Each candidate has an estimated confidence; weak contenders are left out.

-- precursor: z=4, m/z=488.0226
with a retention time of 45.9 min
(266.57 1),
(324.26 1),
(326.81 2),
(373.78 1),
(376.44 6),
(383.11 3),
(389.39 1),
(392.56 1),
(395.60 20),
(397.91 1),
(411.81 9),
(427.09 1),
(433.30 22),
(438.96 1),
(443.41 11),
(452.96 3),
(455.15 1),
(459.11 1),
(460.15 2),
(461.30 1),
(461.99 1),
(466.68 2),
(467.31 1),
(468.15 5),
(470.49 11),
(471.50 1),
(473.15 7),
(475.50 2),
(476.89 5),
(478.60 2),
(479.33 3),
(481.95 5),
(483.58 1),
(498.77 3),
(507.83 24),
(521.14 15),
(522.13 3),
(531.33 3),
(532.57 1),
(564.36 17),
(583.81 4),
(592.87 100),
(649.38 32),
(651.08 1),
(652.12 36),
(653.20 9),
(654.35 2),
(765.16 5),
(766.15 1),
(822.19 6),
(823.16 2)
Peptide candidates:
* [TMT6plex]-GSFMLGLETHDRK[TMT6plex] (99%)
PTMs: a TMT 6/10/11-plex tag on the N-terminus and a TMT 6/10/11-plex tag on K13
Chemical formula: C80[13C]8H143N21[15N]2O24S
Precursor error: +0.3 ppm
Share of listed intensity explained: 81%
Bonds covered: 6 of 12
Taxon: Mus musculus
Order not fixed by the main ion series: G1-F3, T9-K13
Assigned peaks:
- 395.60: y8^3
- 411.81: b6^2
- 433.30: y9^3
- 443.41: y5^2
- 468.15: b7^2
- 476.89: y10^3
- 498.77: y6-18^2
- 507.83: y6^2
- 521.14: b3
- 522.13: b3 13C
- 564.36: y7^2
- 592.87: y8^2
- 649.38: y9^2
- 652.12: b4
- 653.20: b4 13C
- 765.16: b5
- 766.15: b5 13C
- 822.19: b6
- 823.16: b6 13C

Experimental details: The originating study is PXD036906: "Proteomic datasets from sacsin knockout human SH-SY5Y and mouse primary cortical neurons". Biological source: Mus musculus. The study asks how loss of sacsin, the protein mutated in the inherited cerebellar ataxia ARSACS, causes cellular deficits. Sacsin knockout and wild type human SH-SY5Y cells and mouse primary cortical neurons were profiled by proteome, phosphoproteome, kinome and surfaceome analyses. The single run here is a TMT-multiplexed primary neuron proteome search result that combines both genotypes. Enzymatic digestion was performed using trypsin. Fragmentation mode: CID. The fragment scans are low resolution (about ±0.5 m/z).